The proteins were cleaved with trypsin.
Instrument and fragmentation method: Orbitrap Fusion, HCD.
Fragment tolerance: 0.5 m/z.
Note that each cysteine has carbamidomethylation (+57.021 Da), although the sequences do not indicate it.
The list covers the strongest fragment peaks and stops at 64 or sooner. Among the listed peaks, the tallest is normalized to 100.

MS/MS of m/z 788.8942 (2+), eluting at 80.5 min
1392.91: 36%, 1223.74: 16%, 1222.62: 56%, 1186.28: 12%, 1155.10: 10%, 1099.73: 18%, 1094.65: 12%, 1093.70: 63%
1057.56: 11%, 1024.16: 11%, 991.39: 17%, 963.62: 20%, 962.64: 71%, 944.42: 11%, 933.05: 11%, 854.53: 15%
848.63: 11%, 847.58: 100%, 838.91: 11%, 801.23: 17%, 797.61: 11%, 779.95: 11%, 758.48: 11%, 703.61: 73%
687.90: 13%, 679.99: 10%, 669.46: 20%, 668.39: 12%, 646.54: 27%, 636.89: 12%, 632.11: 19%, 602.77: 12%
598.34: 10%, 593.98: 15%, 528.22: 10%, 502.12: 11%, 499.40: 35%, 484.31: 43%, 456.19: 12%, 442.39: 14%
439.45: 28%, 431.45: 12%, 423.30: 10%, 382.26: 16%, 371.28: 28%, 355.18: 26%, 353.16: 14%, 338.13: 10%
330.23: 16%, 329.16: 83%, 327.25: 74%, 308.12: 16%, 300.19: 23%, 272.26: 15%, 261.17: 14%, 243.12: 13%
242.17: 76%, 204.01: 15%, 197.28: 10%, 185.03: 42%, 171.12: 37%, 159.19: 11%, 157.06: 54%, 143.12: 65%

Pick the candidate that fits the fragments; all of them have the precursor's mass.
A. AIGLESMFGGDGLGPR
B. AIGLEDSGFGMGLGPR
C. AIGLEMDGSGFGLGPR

AIGLEMDGSGFGLGPR, listed as C. Matching the b and y ions to the spectrum gives 13 for A, 12 for B and 16 for C.

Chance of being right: 99%
Fragment ions:
a(2) or y(1)-18	157.06
b(2)	185.03
b(3)	242.17
y(2)	272.26
a(4)	327.25
y(3)	329.16
b(4)	355.18
y(4)	442.39
b(5)	484.31
y(5)	499.40
y(6)	646.54
y(13)^2+	668.39
y(7)	703.61
p-18^2+	779.95
y(9)	847.58
y(9) 13C	848.63
y(10)	962.64
y(10) 13C	963.62
y(11)	1093.70
y(11) 13C	1094.65
y(12)	1222.62
y(12) 13C	1223.74
y(14)	1392.91